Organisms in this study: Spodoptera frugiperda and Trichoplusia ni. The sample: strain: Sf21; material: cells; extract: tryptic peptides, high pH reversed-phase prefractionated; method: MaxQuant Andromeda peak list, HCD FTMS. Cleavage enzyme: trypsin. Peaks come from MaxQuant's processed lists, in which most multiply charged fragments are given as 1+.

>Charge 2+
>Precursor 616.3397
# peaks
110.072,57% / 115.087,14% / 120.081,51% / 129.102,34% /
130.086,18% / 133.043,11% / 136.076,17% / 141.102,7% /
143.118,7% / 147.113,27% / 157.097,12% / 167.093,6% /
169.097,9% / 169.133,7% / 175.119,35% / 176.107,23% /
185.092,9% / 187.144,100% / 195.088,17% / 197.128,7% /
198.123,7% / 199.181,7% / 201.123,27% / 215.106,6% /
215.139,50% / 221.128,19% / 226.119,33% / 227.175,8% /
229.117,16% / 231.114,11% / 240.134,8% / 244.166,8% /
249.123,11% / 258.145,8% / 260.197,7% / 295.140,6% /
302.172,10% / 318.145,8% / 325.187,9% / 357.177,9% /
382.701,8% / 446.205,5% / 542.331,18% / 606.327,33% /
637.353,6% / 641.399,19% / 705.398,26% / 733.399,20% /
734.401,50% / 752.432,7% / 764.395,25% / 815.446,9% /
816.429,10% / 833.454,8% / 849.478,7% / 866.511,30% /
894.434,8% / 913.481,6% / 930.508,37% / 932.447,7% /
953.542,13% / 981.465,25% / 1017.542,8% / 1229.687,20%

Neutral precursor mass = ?
Neutral mass = 2 × (m/z − 1.00728) = 1230.665 Da.

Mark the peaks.
  147.113 y1 +K
  260.197 y2 +L
  606.327 y6
  705.398 y7 +V
  833.454 y8 +Q
  930.508 y9 +P
  1017.542 y10 +S
  215.139 b2 +TL
  302.172 b3 +S
  129.102 y1-H2O
  130.086 y1-NH3
  542.331 y6-CH4SO
  641.399 y7-CH4SO
  816.429 y8-NH3
  866.511 y9-CH4SO
  913.481 y9-NH3
  953.542 y10-CH4SO
  197.128 b2-H2O
  187.144 a2
  325.187 int. PQV

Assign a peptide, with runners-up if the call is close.
- TLSPQVGAM[+15.9949]ALK, 99%

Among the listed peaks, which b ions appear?
b2 and b3.

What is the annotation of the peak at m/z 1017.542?
m/z 1017.542 is labelled y10, which refers to the last 10 residues (SPQVGAMALK), charge 1+.

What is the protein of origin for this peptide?
Exocyst complex component (LOC118264043, A0A9R0CX80, Spodoptera frugiperda), residues 194 to 205 (other genes whose proteins hold it: 1).

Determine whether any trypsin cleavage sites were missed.
Zero missed sites.